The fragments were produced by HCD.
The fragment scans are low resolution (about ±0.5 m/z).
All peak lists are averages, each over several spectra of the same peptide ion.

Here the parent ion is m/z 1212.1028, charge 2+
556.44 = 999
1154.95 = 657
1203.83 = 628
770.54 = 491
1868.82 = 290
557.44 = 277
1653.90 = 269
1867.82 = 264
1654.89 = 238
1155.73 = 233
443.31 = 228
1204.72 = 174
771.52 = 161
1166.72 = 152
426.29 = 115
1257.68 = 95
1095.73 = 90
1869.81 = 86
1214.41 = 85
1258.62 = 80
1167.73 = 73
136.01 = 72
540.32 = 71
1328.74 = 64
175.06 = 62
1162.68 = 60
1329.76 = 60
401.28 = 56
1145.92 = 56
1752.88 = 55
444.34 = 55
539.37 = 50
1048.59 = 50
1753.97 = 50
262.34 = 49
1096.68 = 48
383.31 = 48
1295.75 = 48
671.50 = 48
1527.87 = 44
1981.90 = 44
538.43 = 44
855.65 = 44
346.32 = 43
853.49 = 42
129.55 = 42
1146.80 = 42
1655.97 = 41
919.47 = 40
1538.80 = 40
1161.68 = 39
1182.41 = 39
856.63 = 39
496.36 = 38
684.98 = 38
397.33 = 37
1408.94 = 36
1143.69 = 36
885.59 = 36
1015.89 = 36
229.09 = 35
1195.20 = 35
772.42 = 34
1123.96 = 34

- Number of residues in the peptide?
  It has 23 residues.

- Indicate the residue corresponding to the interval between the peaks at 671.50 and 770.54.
  A difference of 99.04 is observed; it matches valine (V), residue mass 99.07.

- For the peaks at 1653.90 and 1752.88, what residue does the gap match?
  The step is 98.98; valine (V) has residue mass 99.07 and matches it.

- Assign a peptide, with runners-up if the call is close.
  {"DREGVALNC[Carbamidomethyl]LEAPLDVDIPGGGR": "99%"}

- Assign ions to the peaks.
  346.32 → y(4)
443.31 → y(5)
556.44 → y(6)
671.50 → y(7)
770.54 → y(8)
885.59 → y(9)
1095.73 → y(11)
1166.72 → y(12)
1295.75 → y(13)
1408.94 → y(14)
1154.95 → y(22)²⁺
401.28 → b(3)
855.65 → b(8)
1257.68 → b(11)
1328.74 → b(12)
1538.80 → b(14)
1653.90 → b(15)
1752.88 → b(16)
1867.82 → b(17)
426.29 → y(5)-NH3
538.43 → y(6)-H2O
383.31 → b(3)-H2O
540.32 → b(5)-NH3
444.34 → y(5) isotope
771.52 → y(8) isotope
1096.68 → y(11) isotope
1167.73 → y(12) isotope
1258.62 → b(11) isotope
1329.76 → b(12) isotope
1654.89 → b(15) isotope
1753.97 → b(16) isotope
1868.82 → b(17) isotope

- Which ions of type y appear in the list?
  y4, y5, y6, y7, y8, y9, y11, y12, y13, y14 and y22.

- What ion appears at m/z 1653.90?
  The ion observed at m/z 1653.90 is b(15). It represents the first 15 residues (DREGVALNCLEAPLD), charge 1+.